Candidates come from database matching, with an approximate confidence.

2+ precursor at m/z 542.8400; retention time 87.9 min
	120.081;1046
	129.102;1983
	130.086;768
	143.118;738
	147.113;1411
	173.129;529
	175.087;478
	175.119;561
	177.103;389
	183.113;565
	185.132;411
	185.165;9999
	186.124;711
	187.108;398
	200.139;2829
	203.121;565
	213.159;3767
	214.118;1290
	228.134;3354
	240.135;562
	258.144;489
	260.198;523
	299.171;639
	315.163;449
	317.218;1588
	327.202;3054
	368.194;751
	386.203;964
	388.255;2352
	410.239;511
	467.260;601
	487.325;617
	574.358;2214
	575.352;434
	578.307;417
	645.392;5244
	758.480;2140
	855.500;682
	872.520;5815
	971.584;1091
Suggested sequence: IVNIASVAGLK 99%
Monoisotopic mass: 1083.6652 Da | Mass error: +0.2 ppm | Share of listed intensity explained: 87% | Bond coverage: 10 of 10 | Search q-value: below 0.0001 | Protein match: Short-chain dehydrogenase/reductase SDR (Rmet_1147, Q1LP93) | Precursor neutral mass: 1083.665 Da
Fragment assignments: 129.102 (y(1)-H2O) | 130.086 (y(1)-NH3) | 147.113 (y(1)) | 185.165 (a(2)) | 186.124 (internal VN-CO) | 187.108 (internal SV) | 200.139 (internal NI-CO) | 213.159 (b(2)) | 214.118 (internal VN) | 228.134 (internal NI) | 240.135 (internal ASV-H2O) | 258.144 (internal ASV) | 260.198 (y(2)) | 299.171 (internal NIA) | 317.218 (y(3)) | 327.202 (b(3)) | 386.203 (internal NIAS) | 388.255 (y(4)) | 487.325 (y(5)) | 574.358 (y(6)) | 645.392 (y(7)) | 758.480 (y(8)) | 855.500 (y(9)-NH3) | 872.520 (y(9)) | 971.584 (y(10))

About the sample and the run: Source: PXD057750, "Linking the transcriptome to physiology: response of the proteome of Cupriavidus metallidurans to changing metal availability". The sample was taken from Cupriavidus metallidurans CH34. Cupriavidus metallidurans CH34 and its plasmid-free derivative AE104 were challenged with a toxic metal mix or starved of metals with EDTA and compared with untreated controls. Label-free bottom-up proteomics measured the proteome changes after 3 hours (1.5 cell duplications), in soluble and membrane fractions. Experimental condition: medium: Tris-buffered mineral salt medium with sodium gluconate. Cleaved with trypsin. Acquisition details: instrument Orbitrap Exploris 480, fragmentation HCD.